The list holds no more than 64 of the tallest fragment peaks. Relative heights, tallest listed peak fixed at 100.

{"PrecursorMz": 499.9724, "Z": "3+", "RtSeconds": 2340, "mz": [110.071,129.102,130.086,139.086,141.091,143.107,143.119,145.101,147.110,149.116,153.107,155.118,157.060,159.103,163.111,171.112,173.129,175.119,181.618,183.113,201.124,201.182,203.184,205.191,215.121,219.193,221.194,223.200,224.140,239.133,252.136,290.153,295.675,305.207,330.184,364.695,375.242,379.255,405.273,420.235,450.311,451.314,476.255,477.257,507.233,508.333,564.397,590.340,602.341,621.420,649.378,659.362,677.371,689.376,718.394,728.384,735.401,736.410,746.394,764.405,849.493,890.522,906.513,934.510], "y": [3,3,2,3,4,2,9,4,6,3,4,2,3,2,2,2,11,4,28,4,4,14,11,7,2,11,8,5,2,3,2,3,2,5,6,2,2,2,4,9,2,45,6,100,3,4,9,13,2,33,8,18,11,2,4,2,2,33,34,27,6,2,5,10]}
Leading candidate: [iTRAQ8plex]-D[Carbamidomethyl]ISSIGLK[iTRAQ8plex] (favoured)
Ion assignments:
- 477.257: b1
- 451.314: y1
- 746.394: b4-H2O
- 736.410: a4
- 621.420: y3
- 764.405: b4
- 659.362: b3-H2O
- 590.340: b2
- 173.129: int. IS-CO
- 677.371: b3
- 934.510: b6
- 564.397: y2
- 649.378: a3
- 906.513: a6
- 201.124: int. IS
- 171.112: int. IG

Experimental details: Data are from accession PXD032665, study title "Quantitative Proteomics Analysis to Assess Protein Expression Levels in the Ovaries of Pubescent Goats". Species sampled: Capra hircus. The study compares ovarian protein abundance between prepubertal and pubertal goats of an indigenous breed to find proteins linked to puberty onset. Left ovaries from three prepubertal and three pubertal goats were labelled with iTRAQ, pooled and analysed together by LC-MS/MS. The sample: strain: Anhui white goat; material: ovary; itraq mix: prepubertal and pubertal ovaries. The peptides result from digestion with trypsin. The measurements were made on Q Exactive HF.